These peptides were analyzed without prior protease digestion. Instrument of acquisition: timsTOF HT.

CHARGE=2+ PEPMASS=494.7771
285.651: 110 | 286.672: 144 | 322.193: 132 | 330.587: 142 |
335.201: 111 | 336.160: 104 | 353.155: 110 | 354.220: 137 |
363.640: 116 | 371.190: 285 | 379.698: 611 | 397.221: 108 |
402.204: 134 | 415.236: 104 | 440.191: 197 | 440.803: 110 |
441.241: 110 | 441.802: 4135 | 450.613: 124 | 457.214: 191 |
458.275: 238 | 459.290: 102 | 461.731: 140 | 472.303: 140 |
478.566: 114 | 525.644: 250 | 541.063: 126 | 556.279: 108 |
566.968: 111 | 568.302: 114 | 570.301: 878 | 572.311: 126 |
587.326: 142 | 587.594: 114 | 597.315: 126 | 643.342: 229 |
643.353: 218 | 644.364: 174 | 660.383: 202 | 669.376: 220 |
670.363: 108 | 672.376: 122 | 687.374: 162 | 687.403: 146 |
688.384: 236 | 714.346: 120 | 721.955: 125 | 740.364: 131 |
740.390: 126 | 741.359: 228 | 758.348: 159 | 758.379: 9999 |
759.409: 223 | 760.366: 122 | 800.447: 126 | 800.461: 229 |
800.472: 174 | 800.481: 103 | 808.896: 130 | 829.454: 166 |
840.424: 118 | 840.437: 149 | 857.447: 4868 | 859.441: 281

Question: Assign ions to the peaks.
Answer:
y6	687.374
y7	800.461
b4	458.275
b5	572.311
b6	643.353
b7	758.379
b7++	379.698
b8	857.447
y6-H2O	669.376
y6-NH3	670.363
b4-NH3	441.241
b7-H2O	740.364
b7-NH3	741.359
b8-NH3	840.424
a8	829.454
internal-RNAD	457.214

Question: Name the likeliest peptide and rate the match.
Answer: STIRNADVI
Confidence in the match: 99%

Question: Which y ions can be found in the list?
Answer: y6 and y7.

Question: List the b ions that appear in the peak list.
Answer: b4, b5, b6, b7 and b8.